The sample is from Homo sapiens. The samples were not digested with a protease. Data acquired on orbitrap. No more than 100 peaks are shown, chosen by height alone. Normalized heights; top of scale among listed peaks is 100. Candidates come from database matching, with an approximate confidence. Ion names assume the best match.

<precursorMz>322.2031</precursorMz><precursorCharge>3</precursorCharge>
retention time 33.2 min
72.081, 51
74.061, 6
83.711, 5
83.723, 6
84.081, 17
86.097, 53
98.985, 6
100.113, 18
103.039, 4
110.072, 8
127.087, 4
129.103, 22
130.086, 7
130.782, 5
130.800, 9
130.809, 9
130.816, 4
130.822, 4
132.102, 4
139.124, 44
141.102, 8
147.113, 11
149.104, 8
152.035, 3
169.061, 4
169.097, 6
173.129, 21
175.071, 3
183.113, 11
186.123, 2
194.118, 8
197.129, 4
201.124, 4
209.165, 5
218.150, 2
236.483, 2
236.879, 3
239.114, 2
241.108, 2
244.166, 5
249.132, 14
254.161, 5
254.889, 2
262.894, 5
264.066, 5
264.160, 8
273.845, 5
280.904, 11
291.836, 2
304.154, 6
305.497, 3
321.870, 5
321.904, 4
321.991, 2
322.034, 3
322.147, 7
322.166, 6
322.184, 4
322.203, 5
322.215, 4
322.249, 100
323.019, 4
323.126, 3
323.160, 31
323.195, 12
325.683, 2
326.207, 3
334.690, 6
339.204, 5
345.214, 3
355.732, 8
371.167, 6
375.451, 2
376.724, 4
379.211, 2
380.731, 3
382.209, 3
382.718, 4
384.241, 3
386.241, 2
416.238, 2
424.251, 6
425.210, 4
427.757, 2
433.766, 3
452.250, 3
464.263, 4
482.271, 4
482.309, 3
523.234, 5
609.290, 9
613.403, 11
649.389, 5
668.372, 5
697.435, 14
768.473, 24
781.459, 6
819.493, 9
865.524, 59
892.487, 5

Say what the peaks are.
132.102,y(1) +L
326.207,y(3) +PP
482.309,y(4) +R
697.435,y(6) +SK
768.473,y(7) +A
865.524,y(8) +P
197.129,b(2) +VP
322.203,precursor(3+)
72.081,Imm-V
84.081,Imm-K-17
86.097,Imm-L/I

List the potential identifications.
1. VPASKRPPL (high)
Another precursor seems to contribute: GQLSVHTPK, 3+, precursor 322.85. Ions: y(1) 147.113, y(2) 244.166, y(3) 345.214, y(4) 482.271, y(6) 668.372, y(7) 781.459